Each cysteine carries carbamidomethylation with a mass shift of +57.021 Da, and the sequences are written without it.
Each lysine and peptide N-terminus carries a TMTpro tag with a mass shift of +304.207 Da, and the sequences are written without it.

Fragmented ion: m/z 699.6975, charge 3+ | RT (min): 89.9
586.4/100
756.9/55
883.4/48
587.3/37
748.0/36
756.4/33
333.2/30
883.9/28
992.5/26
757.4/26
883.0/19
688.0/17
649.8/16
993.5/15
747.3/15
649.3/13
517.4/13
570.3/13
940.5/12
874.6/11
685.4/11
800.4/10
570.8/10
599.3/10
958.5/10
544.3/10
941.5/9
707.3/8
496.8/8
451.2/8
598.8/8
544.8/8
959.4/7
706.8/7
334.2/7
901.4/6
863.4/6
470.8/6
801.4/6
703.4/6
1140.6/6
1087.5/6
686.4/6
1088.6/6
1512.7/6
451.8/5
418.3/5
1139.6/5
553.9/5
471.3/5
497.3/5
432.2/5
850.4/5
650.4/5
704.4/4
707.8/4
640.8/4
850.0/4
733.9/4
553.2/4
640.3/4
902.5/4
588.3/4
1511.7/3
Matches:
  IVWCEFGTDVPGVSAR (confidence 0.99)
Modifications: only the fixed ones
Elemental formula: C88[13C]7H146N22[15N]2O27S
Mass error: +1.0 ppm
Intensity explained: 63%
Backbone bonds with an ion: 12 of 15
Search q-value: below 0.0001
Protein: Serine phosphatase RsbU, regulator of sigma subunit (KY5_6159, A0A291QI28)
Location: 107-122
Species: Streptomyces formicae
Neutral mass: 2096.071 Da
Order taken from the database: P11-G12, S14-R16
Matched peaks: 333.2: y3 | 432.2: y4 | 586.4: y6 | 685.4: y7 | 800.4: y8 | 901.4: y9 | 451.2: y9^2 | 958.5: y10 | 553.2: y11^2 | 418.3: b1 | 517.4: b2 | 703.4: b3 | 863.4: b4 | 992.5: b5 | 496.8: b5^2 | 1139.6: b6 | 570.3: b6^2 | 649.8: b8^2 | 707.3: b9^2 | 1511.7: b10 | 756.9: b10^2 | 883.4: b13^2 | 940.5: y10-H2O | 470.8: y10-H2O^2 | 1087.5: y11-H2O | 544.3: y11-H2O^2 | 747.3: b10-H2O^2 | 587.3: y6 iso1 | 686.4: y7 iso1 | 801.4: y8 iso1 | 902.5: y9 iso1 | 941.5: y10-H2O iso1 | 959.4: y10 iso1 | 993.5: b5 iso1

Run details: The specimen is from Streptomyces formicae. Recorded for this sample: material: whole-cell biomass; medium: SFM agar; time: 5 days growth. Digestion protease: trypsin. Recorded with CID fragmentation (instrument: Orbitrap Eclipse). MS2 resolution: low (0.5 m/z tolerance).